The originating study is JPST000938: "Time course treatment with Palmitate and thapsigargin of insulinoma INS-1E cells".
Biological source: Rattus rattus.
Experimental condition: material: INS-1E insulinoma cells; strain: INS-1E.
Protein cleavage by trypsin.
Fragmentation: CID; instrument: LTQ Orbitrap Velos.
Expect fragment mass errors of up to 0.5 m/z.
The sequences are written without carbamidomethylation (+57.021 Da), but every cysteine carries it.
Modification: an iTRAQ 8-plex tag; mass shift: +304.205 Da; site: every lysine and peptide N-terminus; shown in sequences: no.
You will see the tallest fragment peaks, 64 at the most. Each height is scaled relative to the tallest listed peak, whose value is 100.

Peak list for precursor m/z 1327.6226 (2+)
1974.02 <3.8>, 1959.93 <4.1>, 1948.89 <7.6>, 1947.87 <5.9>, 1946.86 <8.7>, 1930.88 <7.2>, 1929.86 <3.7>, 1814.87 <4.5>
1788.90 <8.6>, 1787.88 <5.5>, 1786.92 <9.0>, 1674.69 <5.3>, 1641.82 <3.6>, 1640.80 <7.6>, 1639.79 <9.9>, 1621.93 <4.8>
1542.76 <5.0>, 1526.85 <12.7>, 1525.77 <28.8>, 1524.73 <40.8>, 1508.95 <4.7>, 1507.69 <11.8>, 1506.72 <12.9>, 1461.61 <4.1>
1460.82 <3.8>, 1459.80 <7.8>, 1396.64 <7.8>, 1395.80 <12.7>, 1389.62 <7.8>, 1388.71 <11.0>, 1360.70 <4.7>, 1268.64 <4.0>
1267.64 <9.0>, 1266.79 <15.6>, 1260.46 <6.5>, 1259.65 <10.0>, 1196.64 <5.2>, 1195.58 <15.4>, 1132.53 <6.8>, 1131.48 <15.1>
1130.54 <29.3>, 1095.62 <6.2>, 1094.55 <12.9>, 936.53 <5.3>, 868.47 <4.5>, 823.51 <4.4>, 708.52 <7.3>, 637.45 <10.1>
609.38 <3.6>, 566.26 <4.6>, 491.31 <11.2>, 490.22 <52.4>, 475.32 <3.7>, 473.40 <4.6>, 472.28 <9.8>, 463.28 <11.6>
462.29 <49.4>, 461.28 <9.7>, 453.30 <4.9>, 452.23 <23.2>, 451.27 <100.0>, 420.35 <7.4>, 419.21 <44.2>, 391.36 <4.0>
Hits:
  NAFACFDEEATGTIQEDYLR | very high, 99%
PTMs: only the fixed ones | Calculated mass: 2653.2273 Da | Precursor mass error: +1.3 ppm | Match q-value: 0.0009 | Precursor neutral mass: 2653.231 Da | Order not shown by the fragments: G12-T13, Y18-R20
Fragment assignments: 391.36 a1; 419.21 b1; 420.35 b1 isotope; 451.27 y3; 452.23 y3 isotope; 462.29 a2; 472.28 b2-H2O; 490.22 b2; 491.31 b2 isotope; 566.26 y4; 609.38 a3; 637.45 b3; 708.52 b4; 823.51 y6; 868.47 b5; 936.53 y7; 1094.55 y9; 1095.62 y9 isotope; 1130.54 b7; 1131.48 b7 isotope; 1195.58 y10; 1196.64 y10 isotope; 1259.65 b8; 1260.46 b8 isotope; 1266.79 y11; 1267.64 y11 isotope; 1360.70 a9; 1388.71 b9; 1389.62 b9 isotope; 1395.80 y12; 1396.64 y12 isotope; 1459.80 b10; 1460.82 b10 isotope; 1506.72 y13-H2O; 1507.69 y13-H2O isotope; 1524.73 y13; 1525.77 y13 isotope; 1542.76 b11-H2O; 1621.93 y14-H2O; 1639.79 y14; 1640.80 y14 isotope; 1786.92 y15; 1787.88 y15 isotope; 1814.87 b14-NH3; 1929.86 y16-NH3; 1946.86 y16; 1947.87 y16 isotope; 1959.93 b15